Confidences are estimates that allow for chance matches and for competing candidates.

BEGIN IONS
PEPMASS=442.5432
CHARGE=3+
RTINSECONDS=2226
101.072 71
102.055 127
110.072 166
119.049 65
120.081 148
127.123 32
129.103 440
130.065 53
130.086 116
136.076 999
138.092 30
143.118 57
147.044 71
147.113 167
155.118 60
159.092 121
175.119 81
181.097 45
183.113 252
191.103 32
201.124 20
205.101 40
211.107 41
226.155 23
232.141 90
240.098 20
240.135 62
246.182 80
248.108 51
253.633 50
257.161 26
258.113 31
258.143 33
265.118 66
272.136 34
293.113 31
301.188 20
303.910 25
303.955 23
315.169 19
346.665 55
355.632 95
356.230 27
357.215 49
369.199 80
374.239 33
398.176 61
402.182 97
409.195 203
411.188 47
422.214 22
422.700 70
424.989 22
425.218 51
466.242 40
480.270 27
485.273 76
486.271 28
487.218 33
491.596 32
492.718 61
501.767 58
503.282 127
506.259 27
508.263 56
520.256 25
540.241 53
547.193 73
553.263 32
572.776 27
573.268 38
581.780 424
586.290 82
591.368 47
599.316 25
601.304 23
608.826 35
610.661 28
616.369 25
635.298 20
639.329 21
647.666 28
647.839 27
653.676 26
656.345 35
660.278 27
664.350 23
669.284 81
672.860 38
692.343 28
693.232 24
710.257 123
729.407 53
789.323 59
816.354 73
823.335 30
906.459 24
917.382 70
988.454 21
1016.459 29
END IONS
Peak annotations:
147.11  y1 +K
246.18  y2 +V
374.24  y3 +Q
503.28  y4 +E
616.37  y5 +I
501.77  y8(2+) +RDD
581.78  y9(2+) +C[+57.0215]
710.26  b5
355.63  b5(2+)
823.34  b6 +I
129.10  y1-H2O
130.09  y1-NH3
356.23  y3-H2O
357.22  y3-NH3
485.27  y4-H2O
572.78  y9-H2O(2+)
573.27  y9-NH3(2+)
693.23  b5-NH3
547.19  C[+57.0215]RDD internal
101.07  imm(Q)
102.06  imm(E)
136.08  imm(Y)
Sequence: YC[+57.0215]RDDIEQVK
Confidence in the match: confident, 99%
Chemical formula: C55H88N16O20S | Theoretical neutral mass: 1324.6082 Da | Mass error: -0.3 ppm | Source protein: Integrin beta-3 (Itgb3, O54890) | Species: Mus musculus | Precursor neutral mass: 1324.608 Da | Order not fixed by the main ion series: R3-D5
Looks chimeric with: KIDQNWYEGEHHGR, 4+, precursor 442.96. Ions: y1 175.12, y2 232.14, y3 369.20, y4 506.26, b5 599.32, y5 635.30

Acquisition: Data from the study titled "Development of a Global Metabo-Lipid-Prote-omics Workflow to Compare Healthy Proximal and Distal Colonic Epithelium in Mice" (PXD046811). The sample was prepared from Mus musculus. Experimental condition: genotype: wild type; health: healthy. Proteins were digested with trypsin. The instrument was Q Exactive HF-X, and the fragmentation method was HCD.